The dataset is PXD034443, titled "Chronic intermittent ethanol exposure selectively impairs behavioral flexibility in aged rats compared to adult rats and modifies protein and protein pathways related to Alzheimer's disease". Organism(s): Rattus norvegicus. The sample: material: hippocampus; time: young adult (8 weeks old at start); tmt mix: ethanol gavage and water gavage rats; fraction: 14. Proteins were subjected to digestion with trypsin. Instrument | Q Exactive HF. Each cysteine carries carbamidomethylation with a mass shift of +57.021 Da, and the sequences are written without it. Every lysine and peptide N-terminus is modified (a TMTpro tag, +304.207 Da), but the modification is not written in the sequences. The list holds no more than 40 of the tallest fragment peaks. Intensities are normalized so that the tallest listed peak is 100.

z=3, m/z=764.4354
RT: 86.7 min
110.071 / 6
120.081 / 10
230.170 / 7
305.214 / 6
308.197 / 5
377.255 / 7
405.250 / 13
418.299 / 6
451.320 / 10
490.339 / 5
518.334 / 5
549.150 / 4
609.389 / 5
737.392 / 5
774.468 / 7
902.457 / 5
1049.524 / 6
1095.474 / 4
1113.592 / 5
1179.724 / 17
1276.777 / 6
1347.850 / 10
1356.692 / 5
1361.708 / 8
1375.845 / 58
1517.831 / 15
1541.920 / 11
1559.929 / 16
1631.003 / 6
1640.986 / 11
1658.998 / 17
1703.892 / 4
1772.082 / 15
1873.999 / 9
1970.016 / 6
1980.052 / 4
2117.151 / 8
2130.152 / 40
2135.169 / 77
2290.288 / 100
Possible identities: unknown
Neutral mass: 2290.284 Da